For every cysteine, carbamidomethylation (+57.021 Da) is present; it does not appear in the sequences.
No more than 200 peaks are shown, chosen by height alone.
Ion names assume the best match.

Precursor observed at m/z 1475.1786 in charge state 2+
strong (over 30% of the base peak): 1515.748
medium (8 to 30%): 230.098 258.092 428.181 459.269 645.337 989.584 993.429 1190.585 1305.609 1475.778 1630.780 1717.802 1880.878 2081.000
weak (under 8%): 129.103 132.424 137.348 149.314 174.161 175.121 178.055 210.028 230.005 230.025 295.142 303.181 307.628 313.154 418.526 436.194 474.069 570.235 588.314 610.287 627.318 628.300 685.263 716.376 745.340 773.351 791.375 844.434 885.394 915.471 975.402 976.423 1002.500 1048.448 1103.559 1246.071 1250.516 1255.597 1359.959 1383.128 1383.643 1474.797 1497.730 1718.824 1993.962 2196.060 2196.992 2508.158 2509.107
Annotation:
y1 +R	175.121
y2 +Q	303.181
y4 +GV	459.269
y5 +E	588.314
y6 +G	645.337
y7 +A	716.376
y8 +Q	844.434
y9 +A	915.471
y10 +S	1002.500
y11 +T	1103.559
y12 +S	1190.585
y13 +D	1305.609
y15 +PL	1515.748
y16 +D	1630.780
y17 +S	1717.802
y18 +Y	1880.878
y19 +L	1993.962
y20 +S	2081.000
y24	2508.158
y26++ +PC	1383.128
y6-H2O	627.318
y6-NH3	628.300
y15-H2O	1497.730
y24-NH3++	1246.071
internal PC-CO	230.098
internal PC	258.092
internal PSQ-H2O	295.142
internal PSQ	313.154
internal PSQD	428.181
internal PCPSQ	570.235
internal PCPSQD	685.263
Call: IAPCPSQDSLYSDPLDSTSAQAGEGVQR - 0.99
Modified residues: only the fixed ones
Molecular formula: C122H193N35O48S
Precursor error: -1.1 ppm
Explained intensity: 75%
Bonds covered: 20 of 27
Taxon: Homo sapiens
Order not fixed by the main ion series: I1-A2, P3-C4, P5-D8, P14-L15, G25-V26

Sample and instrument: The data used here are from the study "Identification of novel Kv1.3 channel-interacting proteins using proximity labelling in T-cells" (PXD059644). Sampled organism(s): Homo sapiens. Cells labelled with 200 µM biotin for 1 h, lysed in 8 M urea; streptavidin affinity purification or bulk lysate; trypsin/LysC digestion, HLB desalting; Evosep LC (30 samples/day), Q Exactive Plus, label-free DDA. Sample details: strain: Jurkat clone E6-1; material: cells; medium: RPMI-1640 with 10% FBS. Digestion: trypsin. Fragments with a clear isotope pattern were recalculated as singly charged ions.